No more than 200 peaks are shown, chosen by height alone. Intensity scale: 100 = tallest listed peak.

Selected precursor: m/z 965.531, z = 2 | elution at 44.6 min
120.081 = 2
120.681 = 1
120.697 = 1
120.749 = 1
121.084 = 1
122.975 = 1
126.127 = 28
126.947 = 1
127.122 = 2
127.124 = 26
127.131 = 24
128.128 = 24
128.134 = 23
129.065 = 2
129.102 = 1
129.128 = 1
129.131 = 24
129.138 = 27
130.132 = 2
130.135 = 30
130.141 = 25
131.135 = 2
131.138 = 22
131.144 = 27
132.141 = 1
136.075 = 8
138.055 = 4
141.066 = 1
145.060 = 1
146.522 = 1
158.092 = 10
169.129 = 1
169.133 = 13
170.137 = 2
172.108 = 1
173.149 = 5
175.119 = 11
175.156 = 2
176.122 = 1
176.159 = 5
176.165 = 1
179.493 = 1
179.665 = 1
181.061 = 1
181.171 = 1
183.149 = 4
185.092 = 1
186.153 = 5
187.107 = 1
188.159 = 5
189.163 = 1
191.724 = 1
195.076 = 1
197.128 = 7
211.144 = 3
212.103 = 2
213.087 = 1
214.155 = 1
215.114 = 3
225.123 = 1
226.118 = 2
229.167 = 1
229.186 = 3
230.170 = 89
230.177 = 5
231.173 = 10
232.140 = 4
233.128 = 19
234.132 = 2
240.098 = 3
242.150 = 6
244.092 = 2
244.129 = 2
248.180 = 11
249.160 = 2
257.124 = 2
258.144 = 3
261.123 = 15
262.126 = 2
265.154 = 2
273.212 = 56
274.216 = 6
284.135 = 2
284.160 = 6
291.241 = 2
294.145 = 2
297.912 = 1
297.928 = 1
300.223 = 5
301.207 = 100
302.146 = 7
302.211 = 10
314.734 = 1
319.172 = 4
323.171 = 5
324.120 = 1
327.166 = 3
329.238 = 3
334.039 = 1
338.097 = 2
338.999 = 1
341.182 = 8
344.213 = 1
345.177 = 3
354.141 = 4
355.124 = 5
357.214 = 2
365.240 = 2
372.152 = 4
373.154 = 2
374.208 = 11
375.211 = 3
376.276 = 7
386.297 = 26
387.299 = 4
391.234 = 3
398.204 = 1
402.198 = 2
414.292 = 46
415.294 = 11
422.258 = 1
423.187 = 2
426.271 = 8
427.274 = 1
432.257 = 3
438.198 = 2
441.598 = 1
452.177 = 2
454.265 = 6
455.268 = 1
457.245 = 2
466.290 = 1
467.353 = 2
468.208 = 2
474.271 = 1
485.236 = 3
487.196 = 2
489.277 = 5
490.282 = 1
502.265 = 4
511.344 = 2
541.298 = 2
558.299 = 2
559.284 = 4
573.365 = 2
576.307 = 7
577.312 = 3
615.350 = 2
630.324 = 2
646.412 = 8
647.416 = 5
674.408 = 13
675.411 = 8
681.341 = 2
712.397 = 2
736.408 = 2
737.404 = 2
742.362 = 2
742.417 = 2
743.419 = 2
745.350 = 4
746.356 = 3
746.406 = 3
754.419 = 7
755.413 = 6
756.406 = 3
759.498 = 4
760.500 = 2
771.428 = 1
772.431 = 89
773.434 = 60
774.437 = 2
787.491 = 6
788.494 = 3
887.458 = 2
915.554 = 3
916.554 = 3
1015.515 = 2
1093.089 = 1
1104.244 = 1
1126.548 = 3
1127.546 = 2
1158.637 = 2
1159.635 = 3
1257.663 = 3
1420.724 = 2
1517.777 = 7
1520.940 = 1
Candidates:
- (tmt)-ALPYLQQDPVSGLSGR	high
Calculated monoisotopic mass: 1929.0523 Da
Measured neutral mass: 1929.047 Da
Annotated peaks:
mz,ion
126.127,reporter ion
127.122,reporter ion
127.124,reporter ion
127.131,reporter ion
128.128,reporter ion
128.134,reporter ion
129.128,reporter ion
129.131,reporter ion
129.138,reporter ion
130.132,reporter ion
130.135,reporter ion
130.141,reporter ion
131.135,reporter ion
131.138,reporter ion
131.144,reporter ion
132.141,reporter ion isotope
136.075,immonium Y
145.060,internal SG
158.092,y1-NH3
169.133,internal PV-CO
170.137,internal PV-CO isotope
175.119,y1
176.122,y1 isotope
183.149,internal LP-CO
185.092,internal DP-CO
187.107,internal VS
197.128,internal PV
211.144,internal LP
213.087,internal DP
214.155,internal LQ-CO
215.114,y2-NH3
226.118,internal VSG-H2O
230.170,cleaved tag
231.173,cleaved tag isotope
232.140,y2
233.128,internal PY-CO
234.132,internal PY-CO isotope
242.150,internal LQ
244.092,internal QD
244.129,internal VSG
257.124,internal QQ
258.144,internal SGL
261.123,internal PY
262.126,internal PY isotope
273.212,a1
274.216,a1 isotope
284.160,internal PVS
301.207,b1
302.146,y3-NH3
302.211,b1 isotope
319.172,y3
341.182,internal PVSG
345.177,internal SGLS
357.214,internal VSGL
372.152,internal QQD
373.154,internal QQD isotope
374.208,internal LPY
375.211,internal LPY isotope
386.297,a2
387.299,a2 isotope
414.292,b2
415.294,b2 isotope
432.257,y4
454.265,internal PVSGL
455.268,internal PVSGL isotope
485.236,internal LQQD
489.277,y5
490.282,y5 isotope
502.265,internal PYLQ
511.344,b3
541.298,internal PVSGLS
558.299,y6-H2O
559.284,y6-NH3
576.307,y6
577.312,y6 isotope
630.324,internal PYLQQ
646.412,a4
647.416,a4 isotope
674.408,b4
675.411,b4 isotope
745.350,internal PYLQQD
746.356,internal PYLQQD isotope
754.419,y8-H2O
759.498,a5
760.500,a5 isotope
772.431,y8
773.434,y8 isotope
774.437,y8 2nd isotope
787.491,b5
788.494,b5 isotope
887.458,y9
915.554,b6
916.554,b6 isotope
1015.515,y10
1126.548,y11-NH3
1127.546,y11-NH3 isotope
1158.637,b8
1159.635,b8 isotope

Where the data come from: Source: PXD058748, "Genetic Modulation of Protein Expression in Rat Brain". Sample species: Rattus norvegicus. Protease for the digest: trypsin. Instrument used: Orbitrap Fusion. Fragmentation used: HCD.